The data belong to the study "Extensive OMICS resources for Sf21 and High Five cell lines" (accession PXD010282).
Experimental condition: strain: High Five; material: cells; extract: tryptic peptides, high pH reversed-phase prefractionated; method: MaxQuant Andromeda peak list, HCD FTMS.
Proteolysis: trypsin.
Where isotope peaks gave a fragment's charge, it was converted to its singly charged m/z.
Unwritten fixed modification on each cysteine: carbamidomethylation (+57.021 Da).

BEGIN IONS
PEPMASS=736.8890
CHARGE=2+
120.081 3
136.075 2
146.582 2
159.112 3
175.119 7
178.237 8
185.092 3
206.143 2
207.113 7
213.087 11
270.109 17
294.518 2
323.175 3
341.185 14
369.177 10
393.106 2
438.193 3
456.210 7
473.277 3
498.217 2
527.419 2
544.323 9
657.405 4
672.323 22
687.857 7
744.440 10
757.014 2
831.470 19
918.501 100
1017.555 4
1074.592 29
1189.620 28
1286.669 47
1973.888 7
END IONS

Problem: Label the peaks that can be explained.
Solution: y1 at 175.12 | y5 at 544.32 | y6 at 657.41 | y7 at 744.44 | y8 at 831.47 | y9 at 918.50 | y11 at 1074.59 | y12 at 1189.62 | y13 at 1286.67 | b5 at 456.21 | a2 at 159.11 | int SP at 185.09 | int PN[Deamidated] at 213.09 | int PN[Deamidated]G at 270.11 | int PN[Deamidated]GV at 369.18

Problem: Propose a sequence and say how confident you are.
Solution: VSPN[Deamidated]GVSSSIANLAR (confident, 99%)

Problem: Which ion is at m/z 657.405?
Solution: m/z 657.405 = y6; the last 6 residues (IANLAR), charge 1+.